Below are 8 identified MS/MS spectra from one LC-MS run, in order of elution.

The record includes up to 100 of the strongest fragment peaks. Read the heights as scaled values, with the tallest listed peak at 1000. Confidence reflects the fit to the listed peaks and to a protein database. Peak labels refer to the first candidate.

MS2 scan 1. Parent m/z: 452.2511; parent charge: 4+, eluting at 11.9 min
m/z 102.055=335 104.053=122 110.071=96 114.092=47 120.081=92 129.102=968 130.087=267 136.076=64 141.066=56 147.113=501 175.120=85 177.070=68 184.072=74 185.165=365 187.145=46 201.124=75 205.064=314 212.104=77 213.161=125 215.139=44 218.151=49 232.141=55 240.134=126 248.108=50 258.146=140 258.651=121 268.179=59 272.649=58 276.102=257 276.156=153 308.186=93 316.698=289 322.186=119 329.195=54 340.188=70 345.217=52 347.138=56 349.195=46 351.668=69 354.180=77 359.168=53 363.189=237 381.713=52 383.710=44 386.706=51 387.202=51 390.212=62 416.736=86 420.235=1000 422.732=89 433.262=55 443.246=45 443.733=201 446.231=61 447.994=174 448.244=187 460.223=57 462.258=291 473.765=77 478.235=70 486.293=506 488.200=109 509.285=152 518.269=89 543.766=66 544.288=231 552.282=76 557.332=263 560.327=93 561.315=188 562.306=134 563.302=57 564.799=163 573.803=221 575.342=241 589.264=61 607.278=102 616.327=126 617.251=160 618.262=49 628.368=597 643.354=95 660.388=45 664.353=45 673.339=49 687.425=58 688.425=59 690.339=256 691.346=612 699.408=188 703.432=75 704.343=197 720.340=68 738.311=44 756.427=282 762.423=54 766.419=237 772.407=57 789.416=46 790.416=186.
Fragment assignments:
m/z 147.113: y1 +K
m/z 276.156: y2 +E
m/z 363.189: y3 +S
m/z 462.258: y4 +V
m/z 575.342: y5 +I
m/z 703.432: y6 +K
m/z 473.765: y8++ +NE
m/z 509.285: y9++ +A
m/z 573.803: y10++ +E
m/z 561.315: b4
m/z 660.388: b5 +V
m/z 789.416: b6 +E
m/z 552.282: b9++ +ANE
m/z 616.327: b10++ +K
m/z 129.102: y1-H2O
m/z 130.087: y1-NH3
m/z 258.146: y2-H2O
m/z 557.332: y5-H2O
m/z 564.799: y10-H2O++
m/z 268.179: b2-NH3
m/z 544.288: b4-NH3
m/z 272.649: b4-NH3++
m/z 643.354: b5-NH3
m/z 322.186: b5-NH3++
m/z 772.407: b6-NH3
m/z 386.706: b6-NH3++
m/z 543.766: b9-NH3++
m/z 664.353: b11-NH3++
m/z 447.994: p-NH3++++
m/z 102.055: imm(E)
m/z 120.081: imm(F)
m/z 448.244: p-NH3++++ 13C
What it could be:
#1 KREFVEANEKIVSEK (confidence 0.99)
Matched intensity: 38%
Bonds covered: 10 of 14
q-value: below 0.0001
Measured neutral mass: 1804.975 Da
Order taken from the database: K1-F4, N8-E9

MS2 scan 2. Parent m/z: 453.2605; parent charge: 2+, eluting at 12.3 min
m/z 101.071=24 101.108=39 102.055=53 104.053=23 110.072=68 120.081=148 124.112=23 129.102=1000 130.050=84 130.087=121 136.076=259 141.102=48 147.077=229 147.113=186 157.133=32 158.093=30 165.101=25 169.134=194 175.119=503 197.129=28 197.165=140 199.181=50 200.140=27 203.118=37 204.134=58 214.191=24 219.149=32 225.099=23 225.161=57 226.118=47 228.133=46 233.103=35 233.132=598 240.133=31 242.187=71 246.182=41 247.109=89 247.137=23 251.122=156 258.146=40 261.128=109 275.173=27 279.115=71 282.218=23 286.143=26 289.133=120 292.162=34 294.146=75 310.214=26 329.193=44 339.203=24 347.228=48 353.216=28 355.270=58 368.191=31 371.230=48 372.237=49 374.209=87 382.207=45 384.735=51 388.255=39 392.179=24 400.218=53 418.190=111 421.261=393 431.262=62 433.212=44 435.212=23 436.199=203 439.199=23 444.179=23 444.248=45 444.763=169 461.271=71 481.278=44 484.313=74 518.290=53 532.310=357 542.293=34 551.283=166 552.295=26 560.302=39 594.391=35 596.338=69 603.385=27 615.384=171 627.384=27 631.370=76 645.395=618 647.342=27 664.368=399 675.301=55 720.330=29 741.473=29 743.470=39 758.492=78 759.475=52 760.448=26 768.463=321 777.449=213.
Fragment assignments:
m/z 147.113: y1 +K
m/z 246.182: y2 +V
m/z 347.228: y3 +T
m/z 461.271: y4 +N
m/z 532.310: y5 +A
m/z 645.395: y6 +I
m/z 261.128: b2 +M(+15.99)I
m/z 374.209: b3 +I
m/z 129.102: y1-H2O
m/z 130.087: y1-NH3
m/z 258.146: y5-NH3++
m/z 627.384: y6-H2O
m/z 371.230: y7-NH3++
m/z 197.129: b2-CH4SO
m/z 310.214: b3-CH4SO
m/z 596.338: b6-CH4SO
m/z 233.132: a2
m/z 421.261: p-CH4SO++
m/z 444.248: p-H2O++
m/z 400.218: int. IANT
m/z 101.108: imm(K)
m/z 104.053: imm(M)
What it could be:
#1 M(+15.99)IIANTVK (confidence 0.99)
Matched intensity: 40%
Bonds covered: 6 of 7
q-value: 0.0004
Measured neutral mass: 904.506 Da
Order taken from the database: M1-I2

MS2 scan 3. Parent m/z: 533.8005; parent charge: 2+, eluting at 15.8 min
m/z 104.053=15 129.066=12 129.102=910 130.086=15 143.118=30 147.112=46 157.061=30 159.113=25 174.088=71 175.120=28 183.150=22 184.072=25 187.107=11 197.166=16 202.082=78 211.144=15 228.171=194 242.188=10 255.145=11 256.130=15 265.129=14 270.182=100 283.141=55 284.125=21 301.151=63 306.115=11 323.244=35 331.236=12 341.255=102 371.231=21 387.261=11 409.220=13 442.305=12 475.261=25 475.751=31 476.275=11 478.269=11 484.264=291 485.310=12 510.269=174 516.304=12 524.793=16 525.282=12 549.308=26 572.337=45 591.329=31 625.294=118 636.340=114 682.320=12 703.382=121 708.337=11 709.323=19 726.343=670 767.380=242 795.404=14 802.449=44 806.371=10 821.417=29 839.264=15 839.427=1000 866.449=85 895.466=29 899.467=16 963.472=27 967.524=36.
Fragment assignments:
m/z 175.120: y1 +R
m/z 409.220: y3 +SF
m/z 510.269: y4 +T
m/z 625.294: y5 +D
m/z 726.343: y6 +T
m/z 839.427: y7 +I
m/z 967.524: y8 +K
m/z 484.264: y8++
m/z 228.171: b2 +VK
m/z 341.255: b3 +I
m/z 442.305: b4 +T
m/z 708.337: y6-H2O
m/z 709.323: y6-NH3
m/z 821.417: y7-H2O
m/z 475.261: y8-H2O++
m/z 475.751: y8-NH3++
m/z 211.144: b2-NH3
m/z 323.244: b3-H2O
m/z 524.793: p-H2O++
m/z 525.282: p-NH3++
m/z 242.188: int. KI
What it could be:
#1 VKITDTSFR (confidence 0.99)
Matched intensity: 53%
Bonds covered: 7 of 8
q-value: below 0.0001
Measured neutral mass: 1065.586 Da
Order taken from the database: S7-F8
Probable second peptide in the scan: NSVM(+15.99)SAMLAK, 2+, precursor 534.27. Ions: y1 147.112, b2 202.082, b3 301.151, y3 331.236, y7 767.380, y8 866.449

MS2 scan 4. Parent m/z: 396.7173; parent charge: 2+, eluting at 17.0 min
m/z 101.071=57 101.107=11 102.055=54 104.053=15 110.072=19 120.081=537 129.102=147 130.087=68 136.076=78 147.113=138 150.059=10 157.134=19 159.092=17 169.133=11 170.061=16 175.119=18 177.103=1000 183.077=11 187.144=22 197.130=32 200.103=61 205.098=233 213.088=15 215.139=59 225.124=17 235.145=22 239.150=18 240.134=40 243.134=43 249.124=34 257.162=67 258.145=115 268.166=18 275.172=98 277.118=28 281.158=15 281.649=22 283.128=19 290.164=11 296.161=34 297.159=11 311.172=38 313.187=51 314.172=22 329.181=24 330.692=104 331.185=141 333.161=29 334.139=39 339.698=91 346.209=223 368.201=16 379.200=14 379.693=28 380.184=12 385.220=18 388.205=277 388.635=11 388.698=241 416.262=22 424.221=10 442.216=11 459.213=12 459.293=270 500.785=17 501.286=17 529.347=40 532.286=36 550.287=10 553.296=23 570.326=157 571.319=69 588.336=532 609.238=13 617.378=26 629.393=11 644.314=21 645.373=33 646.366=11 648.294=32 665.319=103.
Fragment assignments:
m/z 147.113: y1 +K
m/z 275.172: y2 +Q
m/z 346.209: y3 +A
m/z 459.293: y4 +L
m/z 588.336: y5 +E
m/z 205.098: b2 +GF
m/z 334.139: b3 +E
m/z 129.102: y1-H2O
m/z 130.087: y1-NH3
m/z 257.162: y2-H2O
m/z 258.145: y2-NH3
m/z 329.181: y3-NH3
m/z 570.326: y5-H2O
m/z 177.103: a2
m/z 388.205: p-NH3++
m/z 200.103: int. AQ
m/z 215.139: int. EL-CO
m/z 225.124: int. EL-H2O
m/z 243.134: int. EL
m/z 249.124: int. FE-CO
m/z 277.118: int. FE
m/z 296.161: int. ELA-H2O
m/z 313.187: int. LAQ
m/z 314.172: int. ELA
m/z 101.071: imm(Q)
m/z 101.107: imm(K)
m/z 102.055: imm(E)
m/z 120.081: imm(F)
What it could be:
#1 GFELAQK (confidence 0.99)
Matched intensity: 72%
Bonds covered: 5 of 6
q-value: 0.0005
Measured neutral mass: 791.420 Da
Order taken from the database: G1-F2

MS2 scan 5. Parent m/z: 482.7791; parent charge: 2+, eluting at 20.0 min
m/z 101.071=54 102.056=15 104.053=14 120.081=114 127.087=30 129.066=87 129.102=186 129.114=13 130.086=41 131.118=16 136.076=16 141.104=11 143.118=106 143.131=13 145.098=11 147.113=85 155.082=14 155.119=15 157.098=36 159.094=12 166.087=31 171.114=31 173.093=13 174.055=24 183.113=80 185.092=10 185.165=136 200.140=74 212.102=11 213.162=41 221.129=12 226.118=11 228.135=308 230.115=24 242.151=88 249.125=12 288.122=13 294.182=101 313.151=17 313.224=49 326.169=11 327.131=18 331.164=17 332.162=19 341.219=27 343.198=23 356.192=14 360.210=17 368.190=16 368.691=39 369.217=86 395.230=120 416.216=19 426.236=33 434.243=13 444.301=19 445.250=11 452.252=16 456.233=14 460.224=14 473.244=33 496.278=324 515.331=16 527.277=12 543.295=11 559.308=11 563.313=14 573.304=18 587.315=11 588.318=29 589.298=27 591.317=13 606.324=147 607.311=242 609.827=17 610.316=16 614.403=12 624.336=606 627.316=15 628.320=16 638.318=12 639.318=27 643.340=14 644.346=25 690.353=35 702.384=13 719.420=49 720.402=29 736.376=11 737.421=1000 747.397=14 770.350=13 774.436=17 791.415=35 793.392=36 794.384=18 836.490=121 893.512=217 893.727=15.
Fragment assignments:
m/z 147.113: y1 +K
m/z 294.182: y2 +F
m/z 395.230: y3 +T
m/z 496.278: y4 +T
m/z 624.336: y5 +Q
m/z 737.421: y6 +I
m/z 369.217: y6++
m/z 836.490: y7 +V
m/z 893.512: y8 +G
m/z 129.066: b2 +AG
m/z 228.135: b3 +V
m/z 341.219: b4 +I
m/z 129.102: y1-H2O
m/z 130.086: y1-NH3
m/z 606.324: y5-H2O
m/z 607.311: y5-NH3
m/z 720.402: y6-NH3
m/z 360.210: y6-H2O++
m/z 452.252: b5-NH3
m/z 101.071: a2
m/z 200.140: a3
m/z 313.224: a4
m/z 157.098: int. GV
m/z 185.165: int. VI-CO
m/z 212.102: int. QT-H2O
m/z 213.162: int. VI
m/z 221.129: int. TF-CO
m/z 230.115: int. QT
m/z 242.151: int. IQ
m/z 249.125: int. TF
m/z 313.151: int. QTT-H2O
m/z 331.164: int. QTT
m/z 343.198: int. IQT
m/z 120.081: imm(F)
What it could be:
#1 AGVIQTTFK (confidence 0.99)
Matched intensity: 77%
Bonds covered: 8 of 8
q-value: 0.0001
Measured neutral mass: 963.544 Da
Order taken from the database: none

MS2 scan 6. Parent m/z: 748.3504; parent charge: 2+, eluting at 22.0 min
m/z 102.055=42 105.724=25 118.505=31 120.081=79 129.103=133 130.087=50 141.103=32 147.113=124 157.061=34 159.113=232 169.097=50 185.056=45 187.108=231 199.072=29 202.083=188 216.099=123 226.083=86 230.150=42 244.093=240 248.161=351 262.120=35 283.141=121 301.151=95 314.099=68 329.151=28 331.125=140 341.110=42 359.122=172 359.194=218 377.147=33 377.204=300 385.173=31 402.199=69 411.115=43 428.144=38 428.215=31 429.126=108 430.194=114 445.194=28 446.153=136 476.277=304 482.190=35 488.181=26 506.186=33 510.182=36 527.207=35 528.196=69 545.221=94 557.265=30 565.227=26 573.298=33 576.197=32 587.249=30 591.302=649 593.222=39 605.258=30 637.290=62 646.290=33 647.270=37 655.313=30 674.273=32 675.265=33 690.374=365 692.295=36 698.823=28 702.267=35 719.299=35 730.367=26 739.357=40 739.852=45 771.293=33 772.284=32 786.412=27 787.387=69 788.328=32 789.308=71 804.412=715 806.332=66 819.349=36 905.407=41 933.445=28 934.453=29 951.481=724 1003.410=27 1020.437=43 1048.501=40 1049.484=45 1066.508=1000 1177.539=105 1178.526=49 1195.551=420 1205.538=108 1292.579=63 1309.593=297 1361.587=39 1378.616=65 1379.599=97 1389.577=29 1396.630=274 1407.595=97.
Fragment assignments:
m/z 147.113: y1 +K
m/z 248.161: y2 +T
m/z 377.204: y3 +E
m/z 476.277: y4 +V
m/z 591.302: y5 +D
m/z 690.374: y6 +V
m/z 804.412: y7 +N
m/z 951.481: y8 +F
m/z 1066.508: y9 +D
m/z 1195.551: y10 +E
m/z 1309.593: y11 +N
m/z 1396.630: y12 +S
m/z 698.823: y12++
m/z 187.108: b2 +VS
m/z 301.151: b3 +N
m/z 430.194: b4 +E
m/z 545.221: b5 +D
m/z 692.295: b6 +F
m/z 806.332: b7 +N
m/z 905.407: b8 +V
m/z 1020.437: b9 +D
m/z 129.103: y1-H2O
m/z 130.087: y1-NH3
m/z 230.150: y2-H2O
m/z 359.194: y3-H2O
m/z 787.387: y7-NH3
m/z 934.453: y8-NH3
m/z 1048.501: y9-H2O
m/z 1049.484: y9-NH3
m/z 1177.539: y10-H2O
m/z 1178.526: y10-NH3
m/z 1292.579: y11-NH3
m/z 646.290: y11-H2O++
m/z 1378.616: y12-H2O
m/z 1379.599: y12-NH3
m/z 169.097: b2-H2O
m/z 283.141: b3-H2O
m/z 527.207: b5-H2O
m/z 528.196: b5-NH3
m/z 675.265: b6-NH3
m/z 788.328: b7-H2O
m/z 789.308: b7-NH3
m/z 1003.410: b9-NH3
m/z 159.113: a2
m/z 402.199: a4
m/z 202.083: int. SN
m/z 216.099: int. NE-CO
m/z 226.083: int. NE-H2O
m/z 244.093: int. NE
m/z 262.120: int. FN
m/z 331.125: int. SNE
m/z 341.110: int. NED-H2O
m/z 359.122: int. NED
m/z 377.147: int. DFN
m/z 428.215: int. NVDV
m/z 445.194: int. DVET
m/z 446.153: int. SNED
m/z 506.186: int. NEDF
m/z 102.055: imm(E)
m/z 120.081: imm(F)
What it could be:
#1 VSNEDFNVDVETK (confidence 0.99)
Matched intensity: 86%
Bonds covered: 12 of 12
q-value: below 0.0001
Measured neutral mass: 1494.686 Da
Order taken from the database: none

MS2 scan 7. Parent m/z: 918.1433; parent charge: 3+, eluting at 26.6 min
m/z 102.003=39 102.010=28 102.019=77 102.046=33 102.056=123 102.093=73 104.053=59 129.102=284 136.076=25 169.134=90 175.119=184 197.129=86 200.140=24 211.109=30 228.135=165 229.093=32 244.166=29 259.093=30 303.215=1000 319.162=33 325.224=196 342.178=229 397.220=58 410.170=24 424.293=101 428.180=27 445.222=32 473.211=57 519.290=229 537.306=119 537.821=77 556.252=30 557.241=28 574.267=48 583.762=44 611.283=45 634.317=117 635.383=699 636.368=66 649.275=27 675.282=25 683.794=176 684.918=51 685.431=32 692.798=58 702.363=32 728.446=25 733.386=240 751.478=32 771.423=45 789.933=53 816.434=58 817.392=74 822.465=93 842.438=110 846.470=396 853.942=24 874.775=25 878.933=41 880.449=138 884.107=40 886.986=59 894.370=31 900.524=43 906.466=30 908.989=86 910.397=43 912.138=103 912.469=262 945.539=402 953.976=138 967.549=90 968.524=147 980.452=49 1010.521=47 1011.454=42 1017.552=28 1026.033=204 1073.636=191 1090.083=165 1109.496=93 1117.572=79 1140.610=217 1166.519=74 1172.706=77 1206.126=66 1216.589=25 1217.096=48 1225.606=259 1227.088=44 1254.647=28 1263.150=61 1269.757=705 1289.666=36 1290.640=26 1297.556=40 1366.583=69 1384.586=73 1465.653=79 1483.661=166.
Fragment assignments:
m/z 175.119: y1 +R
m/z 303.215: y2 +K
m/z 519.290: y4 +TD
m/z 634.317: y5 +D
m/z 733.386: y6 +V
m/z 846.470: y7 +I
m/z 945.539: y8 +V
m/z 1073.636: y9 +K
m/z 1172.706: y10 +V
m/z 1269.757: y11 +P
m/z 635.383: y11++
m/z 684.918: y12++ +V
m/z 822.465: y15++ +GMS
m/z 886.986: y16++ +E
m/z 968.524: y17++ +Y
m/z 1026.033: y18++ +D
m/z 1090.083: y19++ +K
m/z 1140.610: y20++ +T
m/z 1206.126: y21++ +M
m/z 1263.150: y22++ +N
m/z 842.438: y22+++
m/z 880.449: y23+++ +N
m/z 228.135: b2 +IN
m/z 342.178: b3 +N
m/z 574.267: b5 +MT
m/z 702.363: b6 +K
m/z 817.392: b7 +D
m/z 980.452: b8 +Y
m/z 1109.496: b9 +E
m/z 1166.519: b10 +G
m/z 583.762: b10++
m/z 1297.556: b11 +M
m/z 1384.586: b12 +S
m/z 692.798: b12++
m/z 1483.661: b13 +V
m/z 953.976: b17++
m/z 1010.521: b18++ +I
m/z 1117.572: b20++ +VD
m/z 1225.606: b22++ +TD
m/z 211.109: b2-NH3
m/z 556.252: b5-H2O
m/z 557.241: b5-NH3
m/z 1366.583: b12-H2O
m/z 683.794: b12-H2O++
m/z 1465.653: b13-H2O
m/z 1216.589: b22-H2O++
m/z 1217.096: b22-NH3++
m/z 200.140: a2
m/z 912.138: p-H2O+++
m/z 912.469: p-NH3+++
m/z 169.134: int. VP-CO
m/z 197.129: int. VP
m/z 229.093: int. NN
m/z 325.224: int. PVK
m/z 424.293: int. VPVK
m/z 102.056: imm(E)
m/z 104.053: imm(M)
m/z 136.076: imm(Y)
What it could be:
#1 INNMTKDYEGMSVPVKVIVDTDKR (confidence 0.99)
Matched intensity: 81%
Bonds covered: 22 of 23
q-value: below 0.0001
Measured neutral mass: 2751.408 Da
Order taken from the database: T21-D22

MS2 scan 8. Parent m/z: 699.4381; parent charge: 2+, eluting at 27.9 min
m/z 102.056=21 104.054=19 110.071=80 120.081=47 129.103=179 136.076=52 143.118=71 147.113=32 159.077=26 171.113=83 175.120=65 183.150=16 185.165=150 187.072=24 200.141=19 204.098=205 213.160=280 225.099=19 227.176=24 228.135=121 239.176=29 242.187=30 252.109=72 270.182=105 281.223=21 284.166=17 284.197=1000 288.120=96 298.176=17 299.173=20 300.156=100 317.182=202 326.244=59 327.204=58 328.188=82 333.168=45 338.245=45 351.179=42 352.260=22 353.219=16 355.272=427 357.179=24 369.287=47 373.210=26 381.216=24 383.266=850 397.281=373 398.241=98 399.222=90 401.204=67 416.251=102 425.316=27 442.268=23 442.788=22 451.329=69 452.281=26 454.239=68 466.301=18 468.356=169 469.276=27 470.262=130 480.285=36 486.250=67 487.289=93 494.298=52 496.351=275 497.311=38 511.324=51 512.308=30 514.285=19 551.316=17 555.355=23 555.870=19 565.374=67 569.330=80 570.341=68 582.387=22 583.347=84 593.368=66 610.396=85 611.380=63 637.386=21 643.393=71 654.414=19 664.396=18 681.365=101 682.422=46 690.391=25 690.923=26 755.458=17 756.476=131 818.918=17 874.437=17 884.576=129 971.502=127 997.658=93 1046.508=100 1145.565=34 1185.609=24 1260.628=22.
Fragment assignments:
m/z 175.120: y1 +R
m/z 643.393: y6
m/z 756.476: y7 +L
m/z 884.576: y8 +K
m/z 442.788: y8++
m/z 997.658: y9 +L
m/z 555.870: y10++ +I
m/z 159.077: b2 +TG
m/z 288.120: b3 +E
m/z 401.204: b4 +I
m/z 514.285: b5 +L
m/z 755.458: b7 +KL
m/z 373.210: a4
m/z 690.923: p-NH3++
m/z 102.056: imm(E)
What it could be:
#1 TGEILKLNAVALR (confidence 0.90)
Matched intensity: 10%
Bonds covered: 7 of 12
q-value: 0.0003
Measured neutral mass: 1396.862 Da
Order taken from the database: T1-G2, N8-L12

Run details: Species listed for the study: Nitratidesulfovibrio vulgaris str. Hildenborough and Methanococcus maripaludis S2. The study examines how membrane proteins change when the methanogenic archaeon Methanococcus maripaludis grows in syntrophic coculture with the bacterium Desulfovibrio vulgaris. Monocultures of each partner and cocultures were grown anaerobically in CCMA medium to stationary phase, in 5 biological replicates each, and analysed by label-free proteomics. Sample conditions: treatment: monoculture; material: whole cells; medium: CCMA medium, anaerobic, 37 °C; time: stationary phase. The proteins were cleaved with trypsin. Measured on Orbitrap Exploris 480 (HCD).